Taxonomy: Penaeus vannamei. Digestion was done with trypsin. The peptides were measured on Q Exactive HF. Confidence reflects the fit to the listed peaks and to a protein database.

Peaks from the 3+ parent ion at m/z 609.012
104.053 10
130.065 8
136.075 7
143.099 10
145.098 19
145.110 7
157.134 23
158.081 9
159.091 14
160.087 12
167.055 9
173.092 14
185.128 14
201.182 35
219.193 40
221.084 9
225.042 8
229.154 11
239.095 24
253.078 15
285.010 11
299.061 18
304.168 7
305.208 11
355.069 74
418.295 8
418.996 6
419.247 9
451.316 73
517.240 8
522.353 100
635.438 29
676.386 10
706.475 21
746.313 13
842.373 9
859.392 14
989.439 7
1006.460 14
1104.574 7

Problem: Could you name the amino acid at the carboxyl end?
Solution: Lysine, K.

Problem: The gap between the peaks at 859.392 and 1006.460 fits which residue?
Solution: Subtraction gives 147.068, which matches the residue mass of phenylalanine (F) (147.068).

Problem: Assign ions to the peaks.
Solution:
451.316 → y1
522.353 → y2
635.438 → y3
706.475 → y4
173.092 → b2
517.240 → b5
746.313 → b7
859.392 → b8
1006.460 → b9
842.373 → b8-NH3
989.439 → b9-NH3
145.098 → a2
157.134 → int LA-CO
185.128 → int LA
104.053 → immonium M

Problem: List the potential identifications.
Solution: TAMNVNDIFLAIAK[iTRAQ8plex] 0.99

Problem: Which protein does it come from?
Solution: small monomeric GTPase (Rab5B, I3QHX7), residues 164 to 177; number of other genes with the same peptide: 2.